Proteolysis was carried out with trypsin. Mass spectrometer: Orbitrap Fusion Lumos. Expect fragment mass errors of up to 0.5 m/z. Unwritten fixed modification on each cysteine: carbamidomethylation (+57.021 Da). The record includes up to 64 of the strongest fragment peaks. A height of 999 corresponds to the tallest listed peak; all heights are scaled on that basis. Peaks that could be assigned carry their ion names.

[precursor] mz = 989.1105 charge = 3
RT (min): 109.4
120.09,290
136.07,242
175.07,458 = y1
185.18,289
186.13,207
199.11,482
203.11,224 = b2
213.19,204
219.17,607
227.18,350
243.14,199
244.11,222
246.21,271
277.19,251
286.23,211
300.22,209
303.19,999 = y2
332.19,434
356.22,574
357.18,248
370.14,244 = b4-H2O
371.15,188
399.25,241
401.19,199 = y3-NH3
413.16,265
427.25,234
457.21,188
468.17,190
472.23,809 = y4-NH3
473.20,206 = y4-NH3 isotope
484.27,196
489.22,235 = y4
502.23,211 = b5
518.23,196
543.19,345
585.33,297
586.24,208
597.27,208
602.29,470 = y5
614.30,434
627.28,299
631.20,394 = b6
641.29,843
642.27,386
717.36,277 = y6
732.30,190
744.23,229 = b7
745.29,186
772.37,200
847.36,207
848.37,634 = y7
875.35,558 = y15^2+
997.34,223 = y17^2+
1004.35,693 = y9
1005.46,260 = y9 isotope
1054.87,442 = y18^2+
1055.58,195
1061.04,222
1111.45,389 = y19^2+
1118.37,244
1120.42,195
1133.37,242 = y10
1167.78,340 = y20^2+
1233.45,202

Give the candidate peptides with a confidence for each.
1) DSGQNELIDEDTRDMLEGVMDIADQR [very strong, 99%]